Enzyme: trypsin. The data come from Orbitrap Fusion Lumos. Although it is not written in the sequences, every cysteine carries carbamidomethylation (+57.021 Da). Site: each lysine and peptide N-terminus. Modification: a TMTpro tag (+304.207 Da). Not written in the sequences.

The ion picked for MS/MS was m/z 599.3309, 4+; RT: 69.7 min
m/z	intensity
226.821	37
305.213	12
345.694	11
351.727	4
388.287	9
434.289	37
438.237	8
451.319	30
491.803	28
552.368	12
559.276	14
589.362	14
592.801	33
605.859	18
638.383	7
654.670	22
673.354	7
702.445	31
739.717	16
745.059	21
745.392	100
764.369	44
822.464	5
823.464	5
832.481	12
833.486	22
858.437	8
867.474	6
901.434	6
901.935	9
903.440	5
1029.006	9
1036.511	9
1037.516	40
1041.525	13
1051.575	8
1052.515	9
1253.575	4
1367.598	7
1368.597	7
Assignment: GGRDQGPPDLDDIFRK - 0.90
Modifications: only the fixed ones
Calculated mass: 2393.2949 Da
Bonds covered: 6 of 15
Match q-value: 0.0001
Precursor neutral mass: 2393.294 Da
Order taken from the database: G1-D4, Q5-G6, P7-D9, L10-D11, I13-R15
Fragment matches:
ion	m/z
whole tag	305.213
b4^2+	345.694
y4^2+	434.289
b6^2+	438.237
y1	451.319
y5^2+	491.803
b9^2+	592.801
y7^2+	605.859
b4-NH3	673.354
b12^2+	764.369
b6-NH3	858.437